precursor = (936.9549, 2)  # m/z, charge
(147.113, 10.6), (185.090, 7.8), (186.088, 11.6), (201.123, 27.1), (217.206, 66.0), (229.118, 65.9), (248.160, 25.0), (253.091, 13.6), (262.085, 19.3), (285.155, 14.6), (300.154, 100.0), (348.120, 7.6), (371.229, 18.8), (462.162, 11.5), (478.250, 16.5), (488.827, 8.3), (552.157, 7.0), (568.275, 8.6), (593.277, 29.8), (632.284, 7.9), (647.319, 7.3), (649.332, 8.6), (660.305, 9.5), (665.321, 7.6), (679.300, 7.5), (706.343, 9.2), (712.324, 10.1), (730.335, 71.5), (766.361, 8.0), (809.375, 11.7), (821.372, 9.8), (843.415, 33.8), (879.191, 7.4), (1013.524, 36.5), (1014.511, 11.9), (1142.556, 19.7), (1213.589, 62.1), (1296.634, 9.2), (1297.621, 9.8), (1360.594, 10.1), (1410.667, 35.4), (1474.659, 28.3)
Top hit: VEAVNM[+15.9949]AEGIIHDTETK, 99%
Modified residues: oxidation on M6
Error: +0.9 ppm
Explained intensity: 66%
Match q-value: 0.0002
Protein's organism: Homo sapiens
Assigned peaks: 300.154 (b3), 730.335 (y6), 229.118 (b2), 1213.589 (y11), 1013.524 (y9), 843.415 (y7), 593.277 (y5), 201.123 (a2), 248.160 (y2), 1142.556 (y10), 262.085 (int. NM[+15.9949]), 478.250 (y4), 285.155 (int. AVN), 253.091 (int. HD), 462.162 (int. NM[+15.9949]AE), 147.113 (y1), 712.324 (y6-18), 660.305 (b6), 1296.634 (y12-64), 348.120 (int. M[+15.9949]AE)

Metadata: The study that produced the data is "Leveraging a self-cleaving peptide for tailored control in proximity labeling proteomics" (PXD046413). The material is from Homo sapiens. Recorded for this sample: material: cells; extract: streptavidin pull-down of biotinylated proteins. The peptides result from digestion with trypsin. Instrument = Q Exactive HF. Peaks come from MaxQuant's processed lists, in which most multiply charged fragments are given as 1+.